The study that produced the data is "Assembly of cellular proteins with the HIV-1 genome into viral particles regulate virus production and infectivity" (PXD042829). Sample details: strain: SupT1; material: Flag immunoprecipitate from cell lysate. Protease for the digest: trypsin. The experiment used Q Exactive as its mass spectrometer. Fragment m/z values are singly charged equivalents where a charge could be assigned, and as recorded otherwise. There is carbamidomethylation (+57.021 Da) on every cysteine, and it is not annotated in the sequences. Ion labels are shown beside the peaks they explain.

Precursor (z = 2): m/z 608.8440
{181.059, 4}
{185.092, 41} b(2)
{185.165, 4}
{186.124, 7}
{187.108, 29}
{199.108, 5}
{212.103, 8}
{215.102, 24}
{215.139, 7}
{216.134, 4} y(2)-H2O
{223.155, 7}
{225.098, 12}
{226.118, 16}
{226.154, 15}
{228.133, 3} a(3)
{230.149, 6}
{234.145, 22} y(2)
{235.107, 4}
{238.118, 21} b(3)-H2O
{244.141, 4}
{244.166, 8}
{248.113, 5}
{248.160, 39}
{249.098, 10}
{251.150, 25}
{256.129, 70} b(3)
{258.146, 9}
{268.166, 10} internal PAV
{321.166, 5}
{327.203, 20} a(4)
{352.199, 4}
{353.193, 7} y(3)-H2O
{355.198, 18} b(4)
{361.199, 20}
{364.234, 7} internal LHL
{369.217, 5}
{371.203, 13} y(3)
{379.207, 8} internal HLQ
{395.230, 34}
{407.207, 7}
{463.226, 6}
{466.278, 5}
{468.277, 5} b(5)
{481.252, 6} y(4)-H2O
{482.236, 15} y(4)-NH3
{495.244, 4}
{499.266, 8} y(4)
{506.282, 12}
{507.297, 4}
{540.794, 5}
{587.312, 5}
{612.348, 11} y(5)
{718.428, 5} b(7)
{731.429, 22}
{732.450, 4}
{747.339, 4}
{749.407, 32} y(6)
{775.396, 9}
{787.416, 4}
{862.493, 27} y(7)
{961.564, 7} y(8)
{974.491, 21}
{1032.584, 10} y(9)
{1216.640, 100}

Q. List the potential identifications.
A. SPAVLHLQHSK
ID confidence: near certain
Not ruled out: none close

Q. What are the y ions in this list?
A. y2, y3, y4, y5, y6, y7, y8 and y9.

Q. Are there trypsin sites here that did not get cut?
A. Count: 0.